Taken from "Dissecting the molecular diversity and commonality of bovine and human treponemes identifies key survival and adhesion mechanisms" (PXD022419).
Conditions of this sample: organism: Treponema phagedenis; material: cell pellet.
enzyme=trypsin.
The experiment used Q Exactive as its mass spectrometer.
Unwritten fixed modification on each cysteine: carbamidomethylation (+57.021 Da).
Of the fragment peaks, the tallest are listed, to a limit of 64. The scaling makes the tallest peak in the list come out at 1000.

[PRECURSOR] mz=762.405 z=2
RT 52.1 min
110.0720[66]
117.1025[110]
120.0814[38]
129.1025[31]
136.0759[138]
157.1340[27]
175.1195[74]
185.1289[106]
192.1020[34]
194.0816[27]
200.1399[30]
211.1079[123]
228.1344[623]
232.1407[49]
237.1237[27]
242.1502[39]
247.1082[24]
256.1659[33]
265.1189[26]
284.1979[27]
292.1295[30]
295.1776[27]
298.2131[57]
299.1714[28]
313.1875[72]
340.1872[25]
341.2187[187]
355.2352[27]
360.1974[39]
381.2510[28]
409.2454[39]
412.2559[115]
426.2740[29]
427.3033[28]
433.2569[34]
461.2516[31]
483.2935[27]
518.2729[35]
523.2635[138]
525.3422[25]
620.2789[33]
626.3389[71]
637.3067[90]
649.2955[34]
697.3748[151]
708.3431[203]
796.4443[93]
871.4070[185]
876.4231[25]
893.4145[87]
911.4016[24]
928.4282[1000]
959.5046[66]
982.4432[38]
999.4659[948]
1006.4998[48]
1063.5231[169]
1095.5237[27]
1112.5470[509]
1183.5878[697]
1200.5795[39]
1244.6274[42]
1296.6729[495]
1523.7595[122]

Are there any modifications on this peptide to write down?
The answer is no.

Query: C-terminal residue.
R, that is, arginine.

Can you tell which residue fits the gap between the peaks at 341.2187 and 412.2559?
The gap amounts to 71.0372; the matching residue is alanine (A) at residue mass 71.0371.

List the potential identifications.
* VQIALAGYANYQGR [high, 99%]

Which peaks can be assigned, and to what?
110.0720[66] [unassigned]
117.1025[110] [unassigned]
120.0814[38] [unassigned]
129.1025[31] [unassigned]
136.0759[138] [Imm-Y]
157.1340[27] [internal IA-CO]
175.1195[74] [y1]
185.1289[106] [internal IA]
192.1020[34] [unassigned]
194.0816[27] [unassigned]
200.1399[30] [a2]
211.1079[123] [b2-NH3]
228.1344[623] [b2]
232.1407[49] [y2]
237.1237[27] [unassigned]
242.1502[39] [internal QI]
247.1082[24] [unassigned]
256.1659[33] [internal ALA]
265.1189[26] [unassigned]
284.1979[27] [unassigned]
292.1295[30] [internal YQ]
295.1776[27] [unassigned]
298.2131[57] [internal IAL]
299.1714[28] [unassigned]
313.1875[72] [internal QIA]
340.1872[25] [unassigned]
341.2187[187] [b3]
355.2352[27] [unassigned]
360.1974[39] [y3]
381.2510[28] [unassigned]
409.2454[39] [unassigned]
412.2559[115] [b4]
426.2740[29] [internal QIAL]
427.3033[28] [unassigned]
433.2569[34] [unassigned]
461.2516[31] [unassigned]
483.2935[27] [unassigned]
518.2729[35] [unassigned]
523.2635[138] [y4]
525.3422[25] [b5]
620.2789[33] [y5-NH3]
626.3389[71] [unassigned]
637.3067[90] [y5]
649.2955[34] [unassigned]
697.3748[151] [unassigned]
708.3431[203] [y6]
796.4443[93] [unassigned]
871.4070[185] [y7]
876.4231[25] [unassigned]
893.4145[87] [unassigned]
911.4016[24] [y8-NH3]
928.4282[1000] [y8]
959.5046[66] [unassigned]
982.4432[38] [y9-NH3]
999.4659[948] [y9]
1006.4998[48] [unassigned]
1063.5231[169] [unassigned]
1095.5237[27] [y10-NH3]
1112.5470[509] [y10]
1183.5878[697] [y11]
1200.5795[39] [unassigned]
1244.6274[42] [unassigned]
1296.6729[495] [y12]
1523.7595[122] [unassigned]

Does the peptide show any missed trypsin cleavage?
The peptide contains none.